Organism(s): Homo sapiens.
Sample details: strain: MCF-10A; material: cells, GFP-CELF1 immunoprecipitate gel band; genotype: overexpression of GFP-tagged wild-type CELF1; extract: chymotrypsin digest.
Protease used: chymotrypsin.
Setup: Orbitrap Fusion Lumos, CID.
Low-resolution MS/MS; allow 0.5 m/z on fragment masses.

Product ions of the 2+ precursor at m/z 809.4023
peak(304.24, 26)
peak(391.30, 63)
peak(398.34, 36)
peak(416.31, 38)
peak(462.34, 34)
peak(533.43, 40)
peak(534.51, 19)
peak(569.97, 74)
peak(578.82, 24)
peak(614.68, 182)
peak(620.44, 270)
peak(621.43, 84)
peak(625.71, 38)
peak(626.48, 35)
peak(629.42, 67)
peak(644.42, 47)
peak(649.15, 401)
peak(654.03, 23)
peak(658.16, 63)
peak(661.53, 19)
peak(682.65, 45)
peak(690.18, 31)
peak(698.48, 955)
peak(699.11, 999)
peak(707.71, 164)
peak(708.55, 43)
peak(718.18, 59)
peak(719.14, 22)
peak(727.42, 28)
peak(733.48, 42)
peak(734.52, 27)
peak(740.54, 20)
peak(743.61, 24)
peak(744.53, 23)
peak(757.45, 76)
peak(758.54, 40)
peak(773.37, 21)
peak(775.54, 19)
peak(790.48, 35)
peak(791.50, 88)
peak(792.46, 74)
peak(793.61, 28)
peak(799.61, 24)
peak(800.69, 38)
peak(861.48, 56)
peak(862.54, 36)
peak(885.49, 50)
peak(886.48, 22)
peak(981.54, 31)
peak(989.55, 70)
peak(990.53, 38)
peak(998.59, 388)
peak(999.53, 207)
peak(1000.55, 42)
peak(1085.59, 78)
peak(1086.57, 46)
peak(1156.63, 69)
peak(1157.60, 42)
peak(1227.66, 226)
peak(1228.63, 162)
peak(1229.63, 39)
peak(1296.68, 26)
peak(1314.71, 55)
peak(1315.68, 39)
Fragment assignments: y(2) +VW = 304.24 | y(3) +S = 391.30 | y(4) +A = 462.34 | y(5) +A = 533.43 | y(6) +S = 620.44 | y(7) +I = 733.48 | y(8) +Q = 861.48 | y(9) +Q = 989.55 | b(5) = 629.42 | b(6) +Q = 757.45 | b(7) +Q = 885.49 | b(8) +I = 998.59 | b(9) +S = 1085.59 | b(10) +A = 1156.63 | b(11) +A = 1227.66 | b(12) +S = 1314.71 | b(6)-NH3 = 740.54 | b(8)-NH3 = 981.54 | b(12)-H2O = 1296.68 | y(5) M+1 = 534.51 | y(6) M+1 = 621.43 | b(6) M+1 = 758.54 | y(8) M+1 = 862.54 | b(7) M+1 = 886.48 | y(9) M+1 = 990.53 | b(8) M+1 = 999.53 | b(9) M+1 = 1086.57 | b(10) M+1 = 1157.60 | b(11) M+1 = 1228.63 | b(12) M+1 = 1315.68
Rank 1: LQQQMQQISAASVW
Conf.: very high, 99%
Formula: C70H112N20O22S | Error: -5.0 ppm | Explained intensity: 39% | Bond coverage: 8 of 13 | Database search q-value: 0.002 | Taxon: Homo sapiens